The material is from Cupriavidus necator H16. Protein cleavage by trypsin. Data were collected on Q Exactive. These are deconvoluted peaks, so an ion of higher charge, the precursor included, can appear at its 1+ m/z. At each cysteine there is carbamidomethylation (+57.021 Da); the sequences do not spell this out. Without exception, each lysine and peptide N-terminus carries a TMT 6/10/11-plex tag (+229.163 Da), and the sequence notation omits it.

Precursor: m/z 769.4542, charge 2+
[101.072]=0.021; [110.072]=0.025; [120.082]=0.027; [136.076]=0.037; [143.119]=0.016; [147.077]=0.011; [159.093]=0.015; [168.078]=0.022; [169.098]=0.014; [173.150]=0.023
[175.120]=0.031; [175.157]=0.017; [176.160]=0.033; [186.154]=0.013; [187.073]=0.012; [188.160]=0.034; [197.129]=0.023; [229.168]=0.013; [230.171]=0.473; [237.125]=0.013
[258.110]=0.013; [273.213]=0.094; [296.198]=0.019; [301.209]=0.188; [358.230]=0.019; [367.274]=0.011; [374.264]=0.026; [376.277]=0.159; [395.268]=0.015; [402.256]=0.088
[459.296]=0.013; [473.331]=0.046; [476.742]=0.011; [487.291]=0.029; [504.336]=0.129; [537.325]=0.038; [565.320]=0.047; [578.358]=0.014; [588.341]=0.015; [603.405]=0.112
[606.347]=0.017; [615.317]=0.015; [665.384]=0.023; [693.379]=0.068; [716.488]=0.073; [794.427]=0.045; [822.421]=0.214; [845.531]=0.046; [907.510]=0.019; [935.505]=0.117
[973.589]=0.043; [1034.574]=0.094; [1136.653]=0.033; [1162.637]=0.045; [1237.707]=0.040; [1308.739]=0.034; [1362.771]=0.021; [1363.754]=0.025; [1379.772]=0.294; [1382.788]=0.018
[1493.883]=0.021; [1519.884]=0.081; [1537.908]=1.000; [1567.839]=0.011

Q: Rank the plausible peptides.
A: ATYQEIVQK [near certain, 99%]

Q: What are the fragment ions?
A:
376.28	y(1)+
504.34	y(2)+
603.41	y(3)+
716.49	y(4)+
845.53	y(5)+
973.59	y(6)+
1136.65	y(7)+
1237.71	y(8)+
301.21	b(1)+
402.26	b(2)+
565.32	b(3)+
693.38	b(4)+
822.42	b(5)+
935.51	b(6)+
1034.57	b(7)+
1162.64	b(8)+
273.21	a(1)+
374.26	a(2)+
537.33	a(3)+
665.38	a(4)+
794.43	a(5)+
907.51	a(6)+
1537.91	prec+
101.07	imm. Q
136.08	imm. Y
230.17	tag ion

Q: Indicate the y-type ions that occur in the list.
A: y1, y2, y3, y4, y5, y6, y7 and y8.

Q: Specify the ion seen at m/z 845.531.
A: Ion: y(5)+. m/z: 845.531. Corresponds to the last 5 residues (EIVQK), charge 1+.

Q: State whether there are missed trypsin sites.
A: There are none.